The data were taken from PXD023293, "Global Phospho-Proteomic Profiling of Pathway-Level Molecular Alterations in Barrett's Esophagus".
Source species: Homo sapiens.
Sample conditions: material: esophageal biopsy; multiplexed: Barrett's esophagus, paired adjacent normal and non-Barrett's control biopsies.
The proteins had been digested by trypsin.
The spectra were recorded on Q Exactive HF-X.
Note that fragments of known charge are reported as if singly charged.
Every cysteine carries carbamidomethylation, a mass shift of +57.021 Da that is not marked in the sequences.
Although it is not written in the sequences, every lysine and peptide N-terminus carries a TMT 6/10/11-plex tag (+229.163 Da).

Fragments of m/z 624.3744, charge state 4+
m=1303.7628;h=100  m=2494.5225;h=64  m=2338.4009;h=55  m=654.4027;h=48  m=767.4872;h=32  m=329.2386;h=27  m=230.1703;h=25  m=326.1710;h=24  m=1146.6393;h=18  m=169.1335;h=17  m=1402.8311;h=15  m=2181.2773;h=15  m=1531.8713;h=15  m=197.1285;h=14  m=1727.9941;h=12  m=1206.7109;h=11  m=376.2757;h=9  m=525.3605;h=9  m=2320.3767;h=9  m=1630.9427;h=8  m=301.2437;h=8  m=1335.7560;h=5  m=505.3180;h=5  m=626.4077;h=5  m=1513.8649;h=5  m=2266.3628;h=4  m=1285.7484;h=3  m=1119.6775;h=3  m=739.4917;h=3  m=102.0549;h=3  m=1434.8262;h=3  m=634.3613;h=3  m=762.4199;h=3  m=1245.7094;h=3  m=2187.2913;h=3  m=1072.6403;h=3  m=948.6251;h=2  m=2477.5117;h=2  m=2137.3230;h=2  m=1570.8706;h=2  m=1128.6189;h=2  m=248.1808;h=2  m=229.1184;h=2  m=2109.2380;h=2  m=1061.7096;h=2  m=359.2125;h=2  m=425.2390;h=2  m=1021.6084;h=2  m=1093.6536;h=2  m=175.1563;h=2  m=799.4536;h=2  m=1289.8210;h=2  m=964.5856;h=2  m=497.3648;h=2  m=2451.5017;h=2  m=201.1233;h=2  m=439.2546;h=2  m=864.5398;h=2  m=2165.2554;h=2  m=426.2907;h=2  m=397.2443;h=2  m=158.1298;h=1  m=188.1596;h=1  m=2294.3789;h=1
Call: VPVELPVEVPSKQEEK (high, 99%)
Precursor mass error: +0.9 ppm
Cleavages seen: 15 of 15
Species: Homo sapiens
Measured neutral mass: 2493.468 Da
What each peak is:
m=1303.7628;h=100[y7]  m=2494.5225;h=64[none]  m=2338.4009;h=55[none]  m=654.4027;h=48[b4]  m=767.4872;h=32[b5]  m=329.2386;h=27[b1]  m=230.1703;h=25[whole tag]  m=326.1710;h=24[internal PVE]  m=1146.6393;h=18[none]  m=169.1335;h=17[internal PV-CO]  m=1402.8311;h=15[y8]  m=2181.2773;h=15[none]  m=1531.8713;h=15[y9]  m=197.1285;h=14[internal PV]  m=1727.9941;h=12[y11]  m=1206.7109;h=11[y6]  m=376.2757;h=9[y1]  m=525.3605;h=9[b3]  m=2320.3767;h=9[none]  m=1630.9427;h=8[y10]  m=301.2437;h=8[a1]  m=1335.7560;h=5[none]  m=505.3180;h=5[y2]  m=626.4077;h=5[a4]  m=1513.8649;h=5[y9-H2O]  m=2266.3628;h=4[none]  m=1285.7484;h=3[y7-H2O]  m=1119.6775;h=3[y5]  m=739.4917;h=3[a5]  m=102.0549;h=3[E immonium]  m=1434.8262;h=3[none]  m=634.3613;h=3[y3]  m=762.4199;h=3[y4]  m=1245.7094;h=3[none]  m=2187.2913;h=3[none]  m=1072.6403;h=3[none]  m=948.6251;h=2[none]  m=2477.5117;h=2[none]  m=2137.3230;h=2[none]  m=1570.8706;h=2[none]  m=1128.6189;h=2[none]  m=248.1808;h=2[none]  m=229.1184;h=2[internal VE]  m=2109.2380;h=2[none]  m=1061.7096;h=2[none]  m=359.2125;h=2[none]  m=425.2390;h=2[internal PVEV]  m=1021.6084;h=2[none]  m=1093.6536;h=2[none]  m=175.1563;h=2[none]  m=799.4536;h=2[internal PSKQE]  m=1289.8210;h=2[none]  m=964.5856;h=2[none]  m=497.3648;h=2[a3]  m=2451.5017;h=2[none]  m=201.1233;h=2[internal VE-CO]  m=439.2546;h=2[internal PVEL]  m=864.5398;h=2[b6]  m=2165.2554;h=2[none]  m=426.2907;h=2[b2]  m=397.2443;h=2[none]  m=158.1298;h=1[none]  m=188.1596;h=1[none]  m=2294.3789;h=1[none]